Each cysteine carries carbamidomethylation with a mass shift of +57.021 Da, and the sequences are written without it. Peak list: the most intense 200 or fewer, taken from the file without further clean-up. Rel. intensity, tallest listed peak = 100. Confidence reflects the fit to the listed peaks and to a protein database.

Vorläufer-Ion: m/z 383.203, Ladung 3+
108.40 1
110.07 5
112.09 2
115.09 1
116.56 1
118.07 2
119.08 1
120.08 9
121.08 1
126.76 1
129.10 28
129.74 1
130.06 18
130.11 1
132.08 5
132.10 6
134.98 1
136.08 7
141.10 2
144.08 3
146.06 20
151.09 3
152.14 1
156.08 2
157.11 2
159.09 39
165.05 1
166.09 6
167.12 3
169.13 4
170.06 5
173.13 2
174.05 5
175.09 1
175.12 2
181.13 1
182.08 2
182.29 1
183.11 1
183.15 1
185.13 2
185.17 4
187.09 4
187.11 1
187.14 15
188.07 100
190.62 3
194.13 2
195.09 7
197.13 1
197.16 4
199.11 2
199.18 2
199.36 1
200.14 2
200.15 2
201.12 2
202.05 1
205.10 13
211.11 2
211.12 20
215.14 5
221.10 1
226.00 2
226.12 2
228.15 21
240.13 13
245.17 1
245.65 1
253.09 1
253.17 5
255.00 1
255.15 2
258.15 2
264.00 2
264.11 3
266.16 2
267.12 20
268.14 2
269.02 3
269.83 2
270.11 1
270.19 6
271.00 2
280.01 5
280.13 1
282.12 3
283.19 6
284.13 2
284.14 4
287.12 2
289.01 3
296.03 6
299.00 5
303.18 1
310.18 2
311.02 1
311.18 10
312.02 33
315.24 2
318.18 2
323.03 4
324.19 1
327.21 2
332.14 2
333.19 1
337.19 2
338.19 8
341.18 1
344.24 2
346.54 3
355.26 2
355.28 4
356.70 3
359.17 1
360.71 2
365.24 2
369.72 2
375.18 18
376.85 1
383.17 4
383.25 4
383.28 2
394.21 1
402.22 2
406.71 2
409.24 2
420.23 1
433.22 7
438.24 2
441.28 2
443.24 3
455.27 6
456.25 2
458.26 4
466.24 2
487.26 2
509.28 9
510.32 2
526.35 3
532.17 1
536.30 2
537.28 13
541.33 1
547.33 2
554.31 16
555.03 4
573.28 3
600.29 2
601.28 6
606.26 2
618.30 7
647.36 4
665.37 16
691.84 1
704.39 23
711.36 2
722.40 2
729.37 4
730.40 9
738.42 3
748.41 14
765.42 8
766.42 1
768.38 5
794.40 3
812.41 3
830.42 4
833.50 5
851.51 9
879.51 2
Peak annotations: 112.09 -> imm. R-NH3, 159.09 -> imm. W, 187.09 -> y1-H2O, 200.15 -> a2, 205.10 -> y1, 211.12 -> b2-NH3, 228.15 -> b2, 311.18 -> b3-CH4SO, 318.18 -> y2, 375.18 -> b3, 406.71 -> b7-H2O 2+, 537.28 -> b5-CH4SO, 547.33 -> y4, 573.28 -> a5, 601.28 -> b5, 665.37 -> b6-CH4SO, 711.36 -> b6-H2O, 729.37 -> b6, 766.42 -> b7-CH4SO, 812.41 -> b7-H2O, 830.42 -> b7, 879.51 -> b8-CH4SO
Best hit: ARM[Oxidation]PEKTLW 99%
Monoisotopic mass: 1146.5856 Da | Bonds covered: 6 of 8 | From protein: Large ribosomal subunit protein eL19 (rpl-19, O02639) | Observed mass: 1146.587 Da | Cleavage: one end was not made by the enzyme

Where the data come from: Sample origin: Caenorhabditis elegans. The sample: strain: syp-4::ha(ie29); gfp::cosa-1(meIs8); genotype: HA-tagged SYP-4, GFP-tagged COSA-1; material: meiotic nuclei from germline; time: young adult (48 hours after L1); medium: peptone-enriched nematode growth medium with E. coli OP50; treatment: bait: anti-HA antibody (SYP-4::HA); extract: anti-HA immunoprecipitation, in-gel digestion. Protease used: chymotrypsin.